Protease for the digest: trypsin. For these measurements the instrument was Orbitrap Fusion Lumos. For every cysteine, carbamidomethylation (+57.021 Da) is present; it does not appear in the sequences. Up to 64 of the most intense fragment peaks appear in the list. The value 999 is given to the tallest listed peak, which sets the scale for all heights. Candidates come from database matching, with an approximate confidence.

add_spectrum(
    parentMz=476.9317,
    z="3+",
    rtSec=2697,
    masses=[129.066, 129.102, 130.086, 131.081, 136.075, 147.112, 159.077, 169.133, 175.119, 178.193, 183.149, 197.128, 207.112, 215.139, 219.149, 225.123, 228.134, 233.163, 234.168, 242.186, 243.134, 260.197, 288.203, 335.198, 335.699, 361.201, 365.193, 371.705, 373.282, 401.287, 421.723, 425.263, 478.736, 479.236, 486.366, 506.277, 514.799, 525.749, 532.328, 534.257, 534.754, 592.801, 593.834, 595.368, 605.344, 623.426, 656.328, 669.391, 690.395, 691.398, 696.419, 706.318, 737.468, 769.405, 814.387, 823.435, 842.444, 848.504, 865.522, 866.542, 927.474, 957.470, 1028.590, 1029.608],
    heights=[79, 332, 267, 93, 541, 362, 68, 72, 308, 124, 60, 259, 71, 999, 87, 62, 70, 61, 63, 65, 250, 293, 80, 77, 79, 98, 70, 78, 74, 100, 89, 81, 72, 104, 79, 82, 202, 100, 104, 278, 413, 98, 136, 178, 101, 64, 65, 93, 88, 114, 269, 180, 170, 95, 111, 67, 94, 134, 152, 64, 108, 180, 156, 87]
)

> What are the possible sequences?
LESAYQNHLILK, probability 99%

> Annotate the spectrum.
[(129.10, "y1-18"), (130.09, "y1-17"), (131.08, "internal-SA-28"), (136.08, "imm. Y"), (147.11, "y1"), (159.08, "internal-SA"), (215.14, "a2"), (225.12, "b2-18"), (242.19, "y2-18"), (243.13, "b2"), (260.20, "y2"), (365.19, "internal-NHL"), (373.28, "y3"), (486.37, "y4"), (514.80, "y8^2"), (593.83, "y10^2"), (623.43, "y5"), (737.47, "y6"), (848.50, "y7-17"), (865.52, "y7"), (1028.59, "y8")]

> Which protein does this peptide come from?
Anoctamin-10 (ANO10, Q9NW15), residues 392 to 403.

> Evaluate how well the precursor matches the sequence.
The error is -2.8 ppm relative to the theoretical m/z of 476.9330.

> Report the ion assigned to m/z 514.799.
The peak at m/z 514.799 is the ion y8^2, which here means the last 8 residues (YQNHLILK), charge 2+.